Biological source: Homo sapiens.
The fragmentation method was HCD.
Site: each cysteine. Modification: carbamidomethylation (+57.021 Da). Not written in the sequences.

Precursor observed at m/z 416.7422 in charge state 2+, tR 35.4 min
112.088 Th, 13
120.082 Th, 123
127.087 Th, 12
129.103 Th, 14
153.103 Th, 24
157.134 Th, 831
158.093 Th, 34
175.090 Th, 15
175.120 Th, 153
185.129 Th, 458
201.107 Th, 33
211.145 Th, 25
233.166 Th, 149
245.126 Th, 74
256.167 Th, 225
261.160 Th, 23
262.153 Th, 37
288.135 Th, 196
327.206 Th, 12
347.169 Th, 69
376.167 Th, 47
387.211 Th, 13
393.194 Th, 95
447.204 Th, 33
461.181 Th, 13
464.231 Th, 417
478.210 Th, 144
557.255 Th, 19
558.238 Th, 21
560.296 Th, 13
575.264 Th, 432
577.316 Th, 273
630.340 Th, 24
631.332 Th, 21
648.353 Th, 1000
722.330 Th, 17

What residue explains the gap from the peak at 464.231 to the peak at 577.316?
Gap: 113.085 | Match: leucine or isoleucine (L/I) | Residue mass: 113.084

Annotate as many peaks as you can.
{"imm. R-NH3": 112.088, "a2+": 157.134, "y1-NH3+": 158.093, "y1+": 175.120, "b2+": 185.129, "y2-NH3+": 245.126, "b3+": 256.167, "y2+": 262.153, "y3-NH3+": 376.167, "internal ALAM": 387.211, "y3+": 393.194, "y4-NH3+": 447.204, "y4+": 464.231, "y5+": 577.316, "y6-H2O+": 630.340, "y6-NH3+": 631.332, "y6+": 648.353}

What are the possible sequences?
1. AIALAMSR (99%)

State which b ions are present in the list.
b2 and b3.